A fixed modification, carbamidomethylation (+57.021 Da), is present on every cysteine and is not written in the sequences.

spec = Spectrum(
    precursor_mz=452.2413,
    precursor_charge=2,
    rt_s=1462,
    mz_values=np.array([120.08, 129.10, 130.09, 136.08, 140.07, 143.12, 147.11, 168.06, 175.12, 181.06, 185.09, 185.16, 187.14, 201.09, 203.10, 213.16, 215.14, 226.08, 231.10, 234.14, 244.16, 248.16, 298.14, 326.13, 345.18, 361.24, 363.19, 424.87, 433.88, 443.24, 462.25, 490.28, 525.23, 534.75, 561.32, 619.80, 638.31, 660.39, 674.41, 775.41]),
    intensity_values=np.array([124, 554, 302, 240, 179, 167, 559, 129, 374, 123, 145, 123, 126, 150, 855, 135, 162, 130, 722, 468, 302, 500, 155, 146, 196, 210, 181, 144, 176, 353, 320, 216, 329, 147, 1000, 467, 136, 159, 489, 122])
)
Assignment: QDVAEITK, probability 99%
PTMs: none
Monoisotopic mass: 902.4709 Da
Error: -3.2 ppm
Bonds covered: 7 of 7
Observed mass: 902.468 Da
Peaks accounted for: 147.11 = y1+ +K, 248.16 = y2+ +T, 361.24 = y3+ +I, 490.28 = y4+ +E, 561.32 = y5+ +A, 660.39 = y6+ +V, 775.41 = y7+ +D, 129.10 = y1-H2O+, 130.09 = y1-NH3+, 226.08 = b2-H2O+, 326.13 = b3-NH3+, 525.23 = b5-H2O+, 638.31 = b6-H2O+, 443.24 = prec-H2O++

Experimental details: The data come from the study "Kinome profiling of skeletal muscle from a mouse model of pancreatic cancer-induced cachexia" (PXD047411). organism=Mus musculus. Recorded for this sample: strain: C57BL/6J; material: quadriceps muscle; extract: multiplexed kinase inhibitor bead enrichment. Proteins were digested with trypsin. MS instrument: Q Exactive HF | fragmentation: HCD.